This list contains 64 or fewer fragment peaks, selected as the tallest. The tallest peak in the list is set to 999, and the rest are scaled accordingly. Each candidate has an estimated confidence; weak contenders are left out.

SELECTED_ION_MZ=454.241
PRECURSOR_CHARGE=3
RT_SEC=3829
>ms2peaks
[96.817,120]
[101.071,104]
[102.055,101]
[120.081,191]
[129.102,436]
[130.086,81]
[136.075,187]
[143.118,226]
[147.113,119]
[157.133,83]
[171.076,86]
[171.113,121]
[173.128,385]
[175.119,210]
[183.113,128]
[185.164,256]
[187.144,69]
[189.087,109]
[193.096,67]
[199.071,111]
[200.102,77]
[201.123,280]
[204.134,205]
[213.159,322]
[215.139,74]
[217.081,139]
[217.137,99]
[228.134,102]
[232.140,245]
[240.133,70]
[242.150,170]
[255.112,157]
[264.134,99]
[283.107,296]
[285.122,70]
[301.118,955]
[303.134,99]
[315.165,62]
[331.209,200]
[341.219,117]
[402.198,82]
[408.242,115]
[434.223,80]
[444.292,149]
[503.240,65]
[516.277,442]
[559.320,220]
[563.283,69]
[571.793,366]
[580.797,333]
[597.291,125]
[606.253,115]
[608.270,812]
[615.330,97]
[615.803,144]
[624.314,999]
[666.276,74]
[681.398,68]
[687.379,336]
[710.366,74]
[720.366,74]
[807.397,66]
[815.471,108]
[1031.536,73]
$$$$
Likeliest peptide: LSESEKQDLVGR (0.99)
Modifications: none
Calculated mass: 1359.6994 Da
Explained intensity: 40%
Bonds covered: 10 of 11
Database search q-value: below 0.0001
Residues whose order the peaks leave open: S4-E5
Fragment matches: 101.071 -> imm. Q; 102.055 -> imm. E; 173.128 -> a2; 175.119 -> y1; 183.113 -> b2-H2O; 201.123 -> b2; 232.140 -> y2; 331.209 -> y3; 408.242 -> y7²⁺; 444.292 -> y4; 516.277 -> y9²⁺; 559.320 -> y5; 571.793 -> y10-H2O²⁺; 580.797 -> y10²⁺; 615.803 -> y11-NH3²⁺; 624.314 -> y11²⁺; 687.379 -> y6; 815.471 -> y7

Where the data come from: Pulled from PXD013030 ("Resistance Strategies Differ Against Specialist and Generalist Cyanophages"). Recorded for this sample: organism: Synechococcus; treatment: cyanophage infection. Peptides were generated by digestion with trypsin. Instrument: Q Exactive (fragmentation by HCD).